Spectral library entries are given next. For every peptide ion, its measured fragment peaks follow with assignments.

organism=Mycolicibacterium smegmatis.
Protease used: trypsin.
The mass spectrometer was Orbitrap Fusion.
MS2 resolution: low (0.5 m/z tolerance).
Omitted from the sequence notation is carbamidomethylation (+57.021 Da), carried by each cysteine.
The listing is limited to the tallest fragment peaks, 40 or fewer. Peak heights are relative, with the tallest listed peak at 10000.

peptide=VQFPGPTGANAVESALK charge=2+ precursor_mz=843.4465
228.13/10000 (b2)
656.34/5337 (y14++)
656.98/4021
730.04/3877 (y15++)
579.25/2864 (y12++)
211.08/2673 (b2-NH3)
1311.74/2446 (y14)
1312.73/2441 (y14 iso1)
599.20/2302
608.04/2130 (y13++)
155.11/2002
185.09/1984
175.13/1794
580.07/1696
169.09/1643
1215.69/1616
136.08/1609
666.23/1595
647.45/1589 (y14-H2O++)
375.19/1573 (b3)
147.07/1561 (y1)
1157.54/1553 (y12)
129.13/1477 (y1-H2O)
1060.55/1476 (y11)
831.28/1392
834.20/1324
260.13/1322 (y2)
960.46/1306
481.34/1296
130.06/1267
1158.57/1266 (y12 iso1)
268.16/1248
1214.55/1210 (y13)
832.46/1193
256.13/1156
217.10/1140
1083.95/1138
229.15/1110
717.39/1087 (y7)
569.45/1082
P(correct): 99%

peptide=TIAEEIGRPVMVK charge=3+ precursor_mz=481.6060
187.18/10000 (a2)
615.04/2852 (y11++)
686.45/2515 (a7)
201.08/1632
147.13/1572 (y1)
165.12/1462
983.57/1445
173.12/1356
786.53/1227 (y7)
685.57/1183
130.10/1154 (y1-NH3)
120.20/967
129.15/898 (y1-H2O)
215.19/866 (b2)
121.15/850
142.17/808
899.63/795 (y8)
984.51/785
246.13/768 (y2)
188.21/735
579.44/721 (y10++)
175.16/702
1054.60/696
514.94/690 (y9++)
1028.68/690 (y9)
797.47/673
330.04/644
143.12/620
1029.67/599
687.44/540
1082.59/513
1055.55/508
501.36/503
169.07/481
900.58/473 (y8 iso1)
276.19/459
155.03/457
955.65/405
787.54/397 (y7 iso1)
825.53/393
P(correct): 99%